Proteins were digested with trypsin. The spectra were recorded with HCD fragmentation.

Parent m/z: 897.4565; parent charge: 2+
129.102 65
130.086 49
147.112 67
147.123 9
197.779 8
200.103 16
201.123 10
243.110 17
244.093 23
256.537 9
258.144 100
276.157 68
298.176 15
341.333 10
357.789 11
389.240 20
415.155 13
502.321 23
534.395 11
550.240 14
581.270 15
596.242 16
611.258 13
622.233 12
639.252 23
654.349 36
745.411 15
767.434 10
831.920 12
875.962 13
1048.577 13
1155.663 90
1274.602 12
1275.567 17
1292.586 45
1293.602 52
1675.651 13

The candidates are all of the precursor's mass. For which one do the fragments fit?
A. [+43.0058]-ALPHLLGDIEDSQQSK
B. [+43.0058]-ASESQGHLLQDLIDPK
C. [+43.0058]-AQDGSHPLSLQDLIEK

Answer: C
Matched b and y ions stand at 1 for A, 1 for B and 10 for C.

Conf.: 99%
Annotation: 129.102 -> y1-H2O | 130.086 -> y1-NH3 | 147.112 -> y1 | 201.123 -> internal LS | 243.110 -> b2 | 244.093 -> internal QD | 258.144 -> y2-H2O | 276.157 -> y2 | 298.176 -> internal PLS | 389.240 -> y3 | 415.155 -> b4 | 502.321 -> y4 | 611.258 -> a6 | 622.233 -> b6-NH3 | 639.252 -> b6 | 654.349 -> internal PLSLQD | 745.411 -> y6 | 831.920 -> y15-NH3^2 | 1155.663 -> y10 | 1275.567 -> b12-NH3 | 1292.586 -> b12